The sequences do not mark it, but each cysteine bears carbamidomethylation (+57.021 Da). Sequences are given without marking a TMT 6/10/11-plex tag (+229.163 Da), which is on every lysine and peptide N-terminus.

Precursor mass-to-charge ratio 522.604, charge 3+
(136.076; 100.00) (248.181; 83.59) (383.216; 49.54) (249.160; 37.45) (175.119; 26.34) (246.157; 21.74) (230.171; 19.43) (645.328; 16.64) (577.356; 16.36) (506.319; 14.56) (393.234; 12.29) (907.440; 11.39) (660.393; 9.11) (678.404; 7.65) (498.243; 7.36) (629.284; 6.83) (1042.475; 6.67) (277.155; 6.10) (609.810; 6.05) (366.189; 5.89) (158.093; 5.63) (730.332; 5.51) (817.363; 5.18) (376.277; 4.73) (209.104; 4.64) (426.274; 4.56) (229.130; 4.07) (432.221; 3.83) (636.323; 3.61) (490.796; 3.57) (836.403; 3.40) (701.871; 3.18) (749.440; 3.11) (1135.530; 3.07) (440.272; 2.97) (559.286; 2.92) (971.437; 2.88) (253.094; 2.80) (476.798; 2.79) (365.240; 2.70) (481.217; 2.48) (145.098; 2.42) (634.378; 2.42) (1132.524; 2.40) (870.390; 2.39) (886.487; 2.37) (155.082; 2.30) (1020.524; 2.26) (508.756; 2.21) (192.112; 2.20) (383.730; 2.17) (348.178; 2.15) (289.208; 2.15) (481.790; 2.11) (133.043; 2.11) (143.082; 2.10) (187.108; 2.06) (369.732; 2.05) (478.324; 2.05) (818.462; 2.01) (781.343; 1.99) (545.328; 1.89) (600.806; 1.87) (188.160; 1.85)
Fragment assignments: 136.076 -> Y immonium | 158.093 -> y1-NH3 | 175.119 -> y1 | 192.112 -> y3²⁺ | 209.104 -> int. HA | 229.130 -> y2-NH3 | 230.171 -> tag ion | 246.157 -> y2 | 253.094 -> int. DH | 365.240 -> a1 | 366.189 -> y3-NH3 | 383.216 -> y3 | 393.234 -> b1 | 478.324 -> a2 | 481.217 -> y4-NH3 | 498.243 -> y4 | 506.319 -> b2 | 577.356 -> b3 | 629.284 -> y5 | 660.393 -> b4-H2O | 678.404 -> b4 | 730.332 -> y6 | 749.440 -> b5 | 817.363 -> y7 | 818.462 -> b6-H2O | 870.390 -> y8-H2O | 971.437 -> y9-H2O | 1042.475 -> y10-H2O
Peptide candidates:
1. YLATASTMDHAR	99%
Elemental formula: C64[13C]4H109N18[15N]O21S; Theoretical neutral mass: 1564.7871 Da; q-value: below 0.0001; Order not fixed by the main ion series: none

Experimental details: The analysed material came from Mus musculus. Experimental condition: material: spinal cord, Triton X-100 insoluble fraction; extract: 0.5% Triton X-100 insoluble fraction. For digestion, trypsin was used. The experiment used Orbitrap Fusion Lumos as its mass spectrometer.